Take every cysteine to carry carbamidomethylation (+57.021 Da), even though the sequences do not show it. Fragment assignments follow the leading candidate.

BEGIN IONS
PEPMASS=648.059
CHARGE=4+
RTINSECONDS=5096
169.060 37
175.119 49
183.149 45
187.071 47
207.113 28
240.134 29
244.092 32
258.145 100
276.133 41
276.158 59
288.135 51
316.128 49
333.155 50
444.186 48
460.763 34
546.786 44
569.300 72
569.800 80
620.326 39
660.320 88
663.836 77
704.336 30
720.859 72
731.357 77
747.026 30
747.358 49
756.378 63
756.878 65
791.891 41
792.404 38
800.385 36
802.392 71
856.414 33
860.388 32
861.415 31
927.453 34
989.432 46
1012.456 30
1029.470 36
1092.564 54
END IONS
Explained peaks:
169.060  b2-H2O
187.071  b2
244.092  internal-NE
258.145  y2-H2O
276.133  internal-FQ
276.158  y2
316.128  b3-H2O
333.155  internal-GFQ
444.186  b4-H2O
460.763  y7++
546.786  y9++
620.326  y10++
663.836  y11++
720.859  y12++
756.378  y13++
756.878  y13++ iso1
791.891  y14++
856.414  y15++
860.388  b8-H2O
989.432  b9-H2O
1092.564  y9
Rank 1: EGFQSSKNEAANSFGDDRIFIEK 0.90
Modifications: none; Explained intensity: 54%; Bond coverage: 10 of 22; Source protein: Propionyl-CoA carboxylase alpha chain (pccA, Q5LUF3); Protein positions: 179-201; Observed mass: 2588.207 Da; Order not shown by the fragments: E1-G2, F3-N8, G15-D16, D17-I21, E22-K23

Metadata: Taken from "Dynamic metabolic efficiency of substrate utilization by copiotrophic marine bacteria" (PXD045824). The study covers Alteromonas macleodii and Ruegeria pomeroyi DSS-3. Digestion: trypsin. Spectra were acquired on Orbitrap Fusion.